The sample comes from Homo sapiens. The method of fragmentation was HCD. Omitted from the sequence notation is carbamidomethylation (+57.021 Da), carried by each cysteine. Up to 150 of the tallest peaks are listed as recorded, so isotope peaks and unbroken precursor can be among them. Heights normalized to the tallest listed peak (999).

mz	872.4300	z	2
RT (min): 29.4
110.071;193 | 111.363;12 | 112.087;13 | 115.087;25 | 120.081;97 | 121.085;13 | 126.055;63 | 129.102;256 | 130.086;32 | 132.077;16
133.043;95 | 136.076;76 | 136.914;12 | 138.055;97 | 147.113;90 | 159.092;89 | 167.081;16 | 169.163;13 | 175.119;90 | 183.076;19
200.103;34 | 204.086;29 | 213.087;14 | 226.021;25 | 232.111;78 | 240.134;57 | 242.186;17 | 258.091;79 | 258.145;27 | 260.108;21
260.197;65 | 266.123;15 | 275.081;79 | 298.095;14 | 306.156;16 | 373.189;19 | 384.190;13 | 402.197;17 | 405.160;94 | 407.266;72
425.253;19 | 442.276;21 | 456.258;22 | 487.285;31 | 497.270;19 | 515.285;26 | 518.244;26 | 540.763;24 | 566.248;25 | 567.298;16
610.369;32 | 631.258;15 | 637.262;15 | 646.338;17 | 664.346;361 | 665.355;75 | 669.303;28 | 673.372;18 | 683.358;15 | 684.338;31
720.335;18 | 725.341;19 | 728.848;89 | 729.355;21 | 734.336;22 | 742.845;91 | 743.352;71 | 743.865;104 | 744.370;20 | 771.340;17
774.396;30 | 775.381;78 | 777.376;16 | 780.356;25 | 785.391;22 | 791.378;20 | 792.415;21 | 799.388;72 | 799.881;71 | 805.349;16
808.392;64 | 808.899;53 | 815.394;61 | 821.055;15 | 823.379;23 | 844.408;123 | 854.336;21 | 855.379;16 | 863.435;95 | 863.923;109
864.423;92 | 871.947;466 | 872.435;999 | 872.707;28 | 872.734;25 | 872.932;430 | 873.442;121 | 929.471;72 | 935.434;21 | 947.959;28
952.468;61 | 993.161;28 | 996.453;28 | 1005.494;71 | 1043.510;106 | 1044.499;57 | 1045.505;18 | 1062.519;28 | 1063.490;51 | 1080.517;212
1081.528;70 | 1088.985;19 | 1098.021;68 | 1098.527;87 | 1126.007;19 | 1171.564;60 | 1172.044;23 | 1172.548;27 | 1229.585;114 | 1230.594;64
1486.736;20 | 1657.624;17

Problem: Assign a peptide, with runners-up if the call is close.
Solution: KEGSIWNHQPCFLK
Probability correct: 90%
Also possible: none

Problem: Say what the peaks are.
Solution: 110.071: immonium H, 120.081: immonium F, 121.085: immonium F 13C, 129.102: y1-18, 130.086: y1-17, 133.043: immonium C(cam), 147.113: y1, 159.092: immonium W, 240.134: b2-18, 242.186: y2-18, 258.091: internal-PC, 258.145: b2, 260.197: y2, 266.123: internal-HQ, 384.190: b4-18, 402.197: b4, 405.160: internal-PCF, 407.266: y3, 487.285: a5, 497.270: b5-18, 515.285: b5, 518.244: internal-PCFL, 540.763: b9(2+), 566.248: internal-WNHQ, 567.298: y4, 664.346: y5, 665.355: y5 13C, 669.303: b11(2+), 683.358: b6-18, 684.338: b6-17, 734.336: b12-17(2+), 742.845: b12(2+), 743.352: b12(2+) 13C, 743.865: y12(2+), 744.370: y12(2+) 13C, 775.381: y6-17, 792.415: y6, 799.388: b13(2+), 808.392: y13(2+), 808.899: y13(2+) 13C, 815.394: b7, 863.435: precursor-18(2+), 863.923: precursor-17(2+), 864.423: precursor-17(2+) 13C, 872.435: precursor(2+), 872.932: precursor(2+) 13C, 929.471: y7, 935.434: b8-17, 952.468: b8, 1043.510: y8, 1062.519: b9-18, 1063.490: b9-17, 1080.517: b9, 1081.528: b9 13C, 1229.585: y9, 1230.594: y9 13C, 1486.736: y12

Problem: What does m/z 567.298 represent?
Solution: The signal at m/z 567.298 is annotated y4: the last 4 residues (CFLK), charge 1+.

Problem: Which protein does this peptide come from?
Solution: Vesicular integral-membrane protein VIP36 (LMAN2, Q12907), residues 97 to 110.

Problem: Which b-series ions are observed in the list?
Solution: b2, b4, b5, b7, b8, b9, b11, b12 and b13.

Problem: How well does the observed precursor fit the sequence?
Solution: Calculation gives m/z 872.4354, hence an error of -6.2 ppm.